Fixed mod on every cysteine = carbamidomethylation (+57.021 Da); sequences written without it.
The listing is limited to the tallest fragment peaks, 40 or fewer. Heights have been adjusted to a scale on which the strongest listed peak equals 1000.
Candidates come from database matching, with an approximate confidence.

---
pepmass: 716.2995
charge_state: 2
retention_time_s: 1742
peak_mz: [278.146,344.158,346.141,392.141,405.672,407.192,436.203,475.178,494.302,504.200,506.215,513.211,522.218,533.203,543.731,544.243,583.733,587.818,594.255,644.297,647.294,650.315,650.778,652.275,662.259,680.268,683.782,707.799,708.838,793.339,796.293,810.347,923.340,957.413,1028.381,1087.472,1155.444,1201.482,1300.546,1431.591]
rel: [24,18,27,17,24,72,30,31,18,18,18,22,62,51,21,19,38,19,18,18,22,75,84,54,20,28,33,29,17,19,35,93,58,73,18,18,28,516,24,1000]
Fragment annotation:
  407.19 y3
  522.22 y4
  650.32 y5
  810.35 y6
  405.67 y6^2+
  957.41 y7
  543.73 y8^2+
  1201.48 y9
  1300.55 y10
  650.78 y10^2+
  346.14 b3
  475.18 b4
  513.21 b8^2+
  504.20 b8-18^2+
  1431.59 precursor
  392.14 internal DEF
  533.20 internal CKDE
Rank 1: MVDEFCKDEMK (0.99)
PTMs: only the fixed ones | Calculated mass: 1430.5880 Da | Share of listed intensity explained: 79% | Backbone bonds with an ion: 8 of 10 | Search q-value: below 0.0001 | Precursor neutral mass: 1430.584 Da | Order not shown by the fragments: E9-K11

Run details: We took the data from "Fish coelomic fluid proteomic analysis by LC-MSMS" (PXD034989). Peptides were generated by digestion with trypsin. MS used: timsTOF Pro.